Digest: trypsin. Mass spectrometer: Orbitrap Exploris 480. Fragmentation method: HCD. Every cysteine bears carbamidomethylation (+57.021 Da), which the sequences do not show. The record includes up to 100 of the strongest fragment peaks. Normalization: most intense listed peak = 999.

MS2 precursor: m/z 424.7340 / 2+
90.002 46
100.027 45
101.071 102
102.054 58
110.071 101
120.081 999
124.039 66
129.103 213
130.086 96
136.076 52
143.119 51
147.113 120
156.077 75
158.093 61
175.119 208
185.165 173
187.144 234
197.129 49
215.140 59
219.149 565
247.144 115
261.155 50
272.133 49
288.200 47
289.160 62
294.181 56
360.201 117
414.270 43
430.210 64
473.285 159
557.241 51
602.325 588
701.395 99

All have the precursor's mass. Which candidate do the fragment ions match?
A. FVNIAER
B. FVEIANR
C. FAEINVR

FVEIANR, option B. b and y ions that find a matching peak: 4 for A, 7 for B and 2 for C.

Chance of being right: 99%
Peak annotations: imm E = 102.05, imm F = 120.08, y1-NH3 = 158.09, y1 = 175.12, a2 = 219.15, b2 = 247.14, y2-NH3 = 272.13, y2 = 289.16, y3 = 360.20, y4 = 473.29, y5 = 602.33, y6 = 701.40